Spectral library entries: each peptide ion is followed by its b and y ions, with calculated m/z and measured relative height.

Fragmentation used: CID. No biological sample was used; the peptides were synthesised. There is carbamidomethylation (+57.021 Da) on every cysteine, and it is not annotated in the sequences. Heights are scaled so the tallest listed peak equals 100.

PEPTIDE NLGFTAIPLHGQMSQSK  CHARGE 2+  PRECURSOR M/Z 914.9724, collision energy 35
(285.156, 1.5) b(3)+
(362.203, 0.7) y(3)+
(432.224, 0.4) b(4)+
(449.235, 1.3) y(4)+
(508.253, 0.6) y(9)++
(533.272, 0.9) b(5)+
(556.779, 1.7) y(10)++
(561.309, 0.3) b(11)++
(580.276, 2.0) y(5)+
(604.309, 5.1) b(6)+
(613.322, 1.7) y(11)++
(625.338, 0.4) b(12)++
(648.840, 0.6) y(12)++
(690.858, 1.7) b(13)++
(699.364, 8.0) y(13)++
(708.334, 1.3) y(6)+
(717.393, 8.6) b(7)+
(734.374, 1.9) b(14)++
(765.356, 8.5) y(7)+
(772.898, 3.4) y(14)++
(798.404, 0.9) b(15)++
(801.409, 10.7) y(15)++
(814.446, 2.7) b(8)+
(841.920, 3.9) b(16)++
(902.415, 4.1) y(8)+
(927.530, 0.6) b(9)+
(1015.499, 1.6) y(9)+
(1064.589, 5.7) b(10)+
(1112.552, 100.0) y(10)+
(1121.610, 0.9) b(11)+
(1225.636, 10.0) y(11)+
(1249.669, 3.0) b(12)+
(1296.673, 6.2) y(12)+
(1380.709, 2.5) b(13)+
(1397.721, 6.8) y(13)+
(1467.741, 0.9) b(14)+
(1544.789, 0.6) y(14)+
(1595.800, 1.9) b(15)+
(1601.810, 1.1) y(15)+
(1682.832, 0.6) b(16)+

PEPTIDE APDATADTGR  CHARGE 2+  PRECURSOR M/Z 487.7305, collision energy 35
(175.119, 10.4) y(1)+
(232.140, 2.6) y(2)+
(260.130, 7.1) y(5)++
(284.124, 24.4) b(3)+
(333.188, 54.5) y(3)+
(355.161, 33.2) b(4)+
(403.686, 9.4) y(8)++
(448.215, 47.4) y(4)+
(452.212, 100.0) y(9)++
(456.209, 31.2) b(5)+
(519.252, 66.9) y(5)+
(527.246, 5.8) b(6)+
(620.300, 60.1) y(6)+
(642.273, 24.1) b(7)+
(691.337, 23.5) y(7)+
(743.321, 13.2) b(8)+
(806.364, 29.7) y(8)+

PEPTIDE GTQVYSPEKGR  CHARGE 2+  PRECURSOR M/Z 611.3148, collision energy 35
(175.119, 0.5) y(1)+
(232.140, 2.6) y(2)+
(287.135, 13.9) b(3)+
(293.669, 0.8) y(5)++
(337.185, 1.1) y(6)++
(360.235, 13.9) y(3)+
(386.203, 13.2) b(4)+
(418.717, 2.1) y(7)++
(468.251, 9.0) y(8)++
(489.278, 2.1) y(4)+
(524.259, 5.7) b(10)++
(532.280, 25.1) y(9)++
(549.267, 8.0) b(5)+
(582.804, 4.3) y(10)++
(586.331, 38.1) y(5)+
(636.299, 4.8) b(6)+
(673.363, 65.8) y(6)+
(733.352, 0.6) b(7)+
(836.426, 100.0) y(7)+
(862.394, 4.4) b(8)+
(935.495, 30.8) y(8)+
(990.489, 0.7) b(9)+
(1047.510, 1.3) b(10)+
(1063.553, 1.9) y(9)+

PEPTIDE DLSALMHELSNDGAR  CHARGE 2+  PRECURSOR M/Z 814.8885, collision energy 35
(229.118, 0.3) b(2)+
(303.178, 28.9) y(3)+
(316.150, 2.2) b(3)+
(387.187, 7.7) b(4)+
(418.204, 2.6) y(4)+
(431.207, 0.9) y(8)++
(449.210, 0.2) b(8)++
(499.736, 7.1) y(9)++
(500.271, 19.9) b(5)+
(532.247, 9.0) y(5)+
(565.256, 9.5) y(10)++
(606.290, 0.6) b(11)++
(619.279, 31.1) y(6)+
(621.798, 12.2) y(11)++
(631.312, 8.0) b(6)+
(657.317, 16.0) y(12)++
(663.803, 0.1) b(12)++
(692.314, 6.2) b(13)++
(700.833, 34.8) y(13)++
(732.363, 35.5) y(7)+
(757.375, 43.2) y(14)++
(768.371, 18.3) b(7)+
(861.406, 47.8) y(8)+
(897.413, 26.0) b(8)+
(998.465, 100.0) y(9)+
(1010.498, 24.6) b(9)+
(1097.530, 6.5) b(10)+
(1129.505, 59.8) y(10)+
(1211.573, 4.3) b(11)+
(1242.590, 12.5) y(11)+
(1313.627, 3.4) y(12)+
(1326.599, 39.5) b(12)+
(1383.621, 1.3) b(13)+
(1400.659, 2.6) y(13)+
(1454.658, 3.1) b(14)+

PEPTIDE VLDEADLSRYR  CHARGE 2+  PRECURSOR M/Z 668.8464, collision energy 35
(213.160, 3.9) b(2)+
(328.187, 7.7) b(3)+
(338.182, 9.2) y(2)+
(347.703, 39.6) y(5)++
(405.217, 7.6) y(6)++
(440.735, 29.6) y(7)++
(457.229, 3.8) b(4)+
(494.283, 5.0) y(3)+
(500.259, 2.6) b(9)++
(505.257, 100.0) y(8)++
(528.266, 5.5) b(5)+
(562.770, 21.6) y(9)++
(581.315, 6.2) y(4)+
(619.312, 10.7) y(10)++
(643.293, 17.5) b(6)+
(694.399, 46.4) y(5)+
(756.377, 1.3) b(7)+
(809.426, 3.9) y(6)+
(843.409, 1.4) b(8)+
(880.464, 4.1) y(7)+
(999.511, 8.6) b(9)+
(1124.533, 0.9) y(9)+
(1162.574, 19.2) b(10)+

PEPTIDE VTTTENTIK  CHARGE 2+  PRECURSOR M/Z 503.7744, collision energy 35
(147.113, 1.6) y(1)+
(201.123, 25.5) b(2)+
(238.147, 0.8) y(4)++
(260.197, 3.7) y(2)+
(302.171, 1.7) b(3)+
(353.193, 1.7) y(6)++
(361.245, 1.9) y(3)+
(403.716, 12.4) y(7)++
(454.240, 12.7) y(8)++
(475.287, 13.1) y(4)+
(532.261, 4.0) b(5)+
(604.330, 10.2) y(5)+
(646.304, 2.0) b(6)+
(705.378, 17.9) y(6)+
(747.352, 1.1) b(7)+
(806.425, 100.0) y(7)+
(860.436, 4.8) b(8)+
(907.473, 8.5) y(8)+

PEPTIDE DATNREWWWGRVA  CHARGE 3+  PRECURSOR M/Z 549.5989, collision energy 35
(173.116, 0.9) y(3)++
(187.071, 8.1) b(2)+
(189.123, 0.5) y(2)+
(279.635, 1.5) b(5)++
(288.119, 2.8) b(3)+
(294.666, 25.3) y(5)++
(344.156, 2.3) b(6)++
(345.224, 3.6) y(3)+
(387.706, 32.1) y(6)++
(402.162, 85.4) b(4)+
(402.246, 85.4) y(4)+
(437.196, 19.6) b(7)++
(530.236, 100.0) b(8)++
(558.263, 4.2) b(5)+
(588.325, 92.4) y(5)+
(623.275, 68.7) b(9)++
(623.317, 68.7) y(9)++
(680.339, 12.8) y(10)++
(687.306, 10.2) b(6)+
(729.837, 5.8) b(11)++
(730.863, 61.2) y(11)++
(766.381, 2.0) y(12)++
(774.405, 19.8) y(6)+
(779.371, 20.1) b(12)++
(873.385, 17.1) b(7)+
(960.484, 0.9) y(7)+
(1059.464, 15.2) b(8)+

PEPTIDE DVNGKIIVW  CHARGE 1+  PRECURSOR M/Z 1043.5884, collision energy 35
(329.146, 0.6) b(3)+
(386.167, 2.8) b(4)+
(417.250, 0.2) y(3)+
(514.262, 6.4) b(5)+
(530.334, 0.5) y(4)+
(627.346, 24.3) b(6)+
(658.429, 0.8) y(5)+
(715.450, 1.8) y(6)+
(740.430, 34.6) b(7)+
(829.493, 2.1) y(7)+
(839.499, 100.0) b(8)+
(928.561, 3.0) y(8)+

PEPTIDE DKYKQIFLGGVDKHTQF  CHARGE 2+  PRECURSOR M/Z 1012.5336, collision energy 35
(395.193, 2.3) y(3)+
(407.193, 5.1) b(3)+
(532.251, 18.8) y(4)+
(535.287, 8.1) b(4)+
(660.346, 35.6) y(5)+
(663.346, 8.5) b(5)+
(681.364, 1.1) y(12)++
(745.394, 1.7) y(13)++
(775.373, 10.5) y(6)+
(776.430, 25.2) b(6)+
(809.441, 14.2) y(14)++
(815.441, 5.0) b(14)++
(865.965, 44.4) b(15)++
(874.442, 6.0) y(7)+
(890.973, 27.3) y(15)++
(923.499, 18.5) b(7)+
(929.994, 100.0) b(16)++
(931.463, 28.8) y(8)+
(955.020, 86.5) y(16)++
(988.485, 39.4) y(9)+
(1036.583, 32.9) b(8)+
(1093.604, 13.2) b(9)+
(1101.569, 23.3) y(10)+
(1150.625, 2.7) b(10)+
(1248.637, 34.2) y(11)+
(1249.694, 41.9) b(11)+
(1361.721, 12.7) y(12)+
(1364.721, 47.8) b(12)+
(1489.780, 8.2) y(13)+
(1492.816, 19.0) b(13)+
(1617.875, 3.7) y(14)+
(1629.875, 2.0) b(14)+
(1730.922, 1.0) b(15)+
(1780.938, 0.6) y(15)+